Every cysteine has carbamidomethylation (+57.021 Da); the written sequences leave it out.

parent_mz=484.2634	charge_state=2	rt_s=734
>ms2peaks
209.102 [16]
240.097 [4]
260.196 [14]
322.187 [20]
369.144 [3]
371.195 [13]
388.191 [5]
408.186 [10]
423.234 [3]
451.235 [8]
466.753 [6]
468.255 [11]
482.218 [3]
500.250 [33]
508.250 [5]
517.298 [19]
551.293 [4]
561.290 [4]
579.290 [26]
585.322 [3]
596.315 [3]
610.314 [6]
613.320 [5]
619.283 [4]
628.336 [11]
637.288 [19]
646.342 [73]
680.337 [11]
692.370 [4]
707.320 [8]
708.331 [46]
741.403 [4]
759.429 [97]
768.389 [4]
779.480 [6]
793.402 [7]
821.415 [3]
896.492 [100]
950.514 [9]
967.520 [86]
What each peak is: 209.102 is b2; 260.196 is y2; 322.187 is b3; 371.195 is int. IEQ; 423.234 is a4; 451.235 is b4; 508.250 is int. HIEQ; 517.298 is y4; 551.293 is a5; 579.290 is b5; 628.336 is y5-H2O; 646.342 is y5; 680.337 is a6; 708.331 is b6; 741.403 is y6-H2O; 759.429 is y6; 821.415 is b7; 896.492 is y7; 967.520 is p
Peptide candidates:
1. AHIEQEIK: 0.99
Mods: none; Theoretical neutral mass: 966.5134 Da; Error: -1.2 ppm; Backbone bonds with an ion: 7 of 7; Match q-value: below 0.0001; Neutral mass: 966.512 Da; Order not shown by the fragments: none

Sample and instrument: The sample was obtained from Flavobacterium johnsoniae. Digestion protease: trypsin. Mass spectrometer: timsTOF Pro.